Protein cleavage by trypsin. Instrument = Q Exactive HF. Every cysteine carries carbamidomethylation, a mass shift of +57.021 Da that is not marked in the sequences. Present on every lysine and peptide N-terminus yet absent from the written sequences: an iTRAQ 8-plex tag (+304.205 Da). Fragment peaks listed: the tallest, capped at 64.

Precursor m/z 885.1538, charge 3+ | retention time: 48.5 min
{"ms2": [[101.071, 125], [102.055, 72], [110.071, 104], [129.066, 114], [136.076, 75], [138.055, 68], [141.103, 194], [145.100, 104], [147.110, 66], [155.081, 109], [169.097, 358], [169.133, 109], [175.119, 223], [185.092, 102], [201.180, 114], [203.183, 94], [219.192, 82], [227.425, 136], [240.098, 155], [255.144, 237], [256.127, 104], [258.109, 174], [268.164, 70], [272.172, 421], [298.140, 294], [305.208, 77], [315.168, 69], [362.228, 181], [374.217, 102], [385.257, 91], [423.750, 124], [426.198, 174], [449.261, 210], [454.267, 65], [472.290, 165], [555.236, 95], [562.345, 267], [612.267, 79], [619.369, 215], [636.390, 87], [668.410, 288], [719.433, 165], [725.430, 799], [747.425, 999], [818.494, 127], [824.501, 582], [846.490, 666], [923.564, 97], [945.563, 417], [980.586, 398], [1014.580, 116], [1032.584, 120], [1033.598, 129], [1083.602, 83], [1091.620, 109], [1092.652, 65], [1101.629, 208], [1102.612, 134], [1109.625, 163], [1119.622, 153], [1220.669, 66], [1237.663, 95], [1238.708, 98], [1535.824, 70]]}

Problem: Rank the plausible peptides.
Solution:
- GSLGQVVSSPAEQEGVVGPVSLPR | 99%

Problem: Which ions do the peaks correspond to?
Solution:
101.071 → immonium Q
102.055 → immonium E
141.103 → internal-PA-CO
155.081 → internal-GP
169.097 → internal-PA
175.119 → y1+
185.092 → internal-SP
240.098 → internal-EQ-H2O
255.144 → y2-NH3+
256.127 → internal-SPA
258.109 → internal-EQ
272.172 → y2+
298.140 → internal-PAE
362.228 → b1+
385.257 → y3+
426.198 → internal-PAEQ
449.261 → b2+
472.290 → y4+
555.236 → internal-PAEQE
562.345 → b3+
619.369 → b4+
668.410 → y6+
719.433 → a5+
725.430 → y7+
747.425 → b5+
824.501 → y8+
846.490 → b6+
923.564 → y9+
945.563 → b7+
980.586 → y10+
1014.580 → b8-H2O+
1032.584 → b8+
1091.620 → y11-H2O+
1101.629 → b9-H2O+
1102.612 → b9-NH3+
1109.625 → y11+
1119.622 → b9+
1220.669 → y12-NH3+

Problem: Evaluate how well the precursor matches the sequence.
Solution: The calculated m/z equals 885.1536; accordingly, the error equals +0.2 ppm.

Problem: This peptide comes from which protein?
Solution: A-kinase anchoring protein 13 (AKAP13, A0A452EL38), residues 2454 to 2477; it is shared, with other genes numbering 2.

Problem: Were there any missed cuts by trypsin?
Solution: The peptide contains none.